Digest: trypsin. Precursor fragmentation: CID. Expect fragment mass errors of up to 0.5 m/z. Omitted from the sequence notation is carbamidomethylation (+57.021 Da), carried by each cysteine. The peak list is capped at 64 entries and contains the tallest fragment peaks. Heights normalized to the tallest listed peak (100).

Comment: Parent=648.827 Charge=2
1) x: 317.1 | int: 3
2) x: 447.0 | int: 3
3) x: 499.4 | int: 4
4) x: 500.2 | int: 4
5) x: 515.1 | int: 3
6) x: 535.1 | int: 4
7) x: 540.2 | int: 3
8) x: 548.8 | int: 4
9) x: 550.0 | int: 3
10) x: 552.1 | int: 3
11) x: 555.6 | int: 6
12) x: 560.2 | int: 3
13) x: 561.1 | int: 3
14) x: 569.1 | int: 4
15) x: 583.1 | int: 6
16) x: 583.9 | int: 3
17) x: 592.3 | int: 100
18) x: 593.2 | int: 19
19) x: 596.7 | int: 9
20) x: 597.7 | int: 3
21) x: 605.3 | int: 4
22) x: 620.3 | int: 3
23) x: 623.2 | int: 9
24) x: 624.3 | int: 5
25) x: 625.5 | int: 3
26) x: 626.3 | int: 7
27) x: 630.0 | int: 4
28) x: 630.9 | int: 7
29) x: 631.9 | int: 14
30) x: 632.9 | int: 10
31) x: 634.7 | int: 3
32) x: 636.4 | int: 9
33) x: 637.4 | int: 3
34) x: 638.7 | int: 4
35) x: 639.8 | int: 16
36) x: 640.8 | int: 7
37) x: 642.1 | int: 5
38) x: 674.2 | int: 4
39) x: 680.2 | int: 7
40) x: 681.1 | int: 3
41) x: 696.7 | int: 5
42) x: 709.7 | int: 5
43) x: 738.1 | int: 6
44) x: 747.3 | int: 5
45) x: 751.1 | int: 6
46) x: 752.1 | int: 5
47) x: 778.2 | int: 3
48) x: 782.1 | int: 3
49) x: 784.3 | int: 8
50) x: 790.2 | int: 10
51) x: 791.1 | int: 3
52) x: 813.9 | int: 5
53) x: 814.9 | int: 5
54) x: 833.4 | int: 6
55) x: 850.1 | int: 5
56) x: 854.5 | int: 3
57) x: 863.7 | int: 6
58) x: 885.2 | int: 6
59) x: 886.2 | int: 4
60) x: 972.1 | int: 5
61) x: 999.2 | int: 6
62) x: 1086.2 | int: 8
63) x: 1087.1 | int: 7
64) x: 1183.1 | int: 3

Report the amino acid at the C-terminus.
Lysine, symbol K.

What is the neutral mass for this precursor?
A neutral mass of 1295.639 Da follows from (m/z − 1.00728) × 2.

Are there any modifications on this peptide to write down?
Negative.

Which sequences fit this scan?
1. IPSNFDAYLEK - 0.99

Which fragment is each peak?
552.1	y4
592.3	y10 2+
623.2	y5
639.8	p-H2O 2+
674.2	b6
738.1	y6
885.2	y7
886.2	y7 M+1
999.2	y8

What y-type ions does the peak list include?
y4, y5, y6, y7, y8 and y10.

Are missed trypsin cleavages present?
None were missed.

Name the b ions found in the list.
b6.

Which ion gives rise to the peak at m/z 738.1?
The ion at m/z 738.1 is y6, corresponding to the last 6 residues (DAYLEK), charge 1+.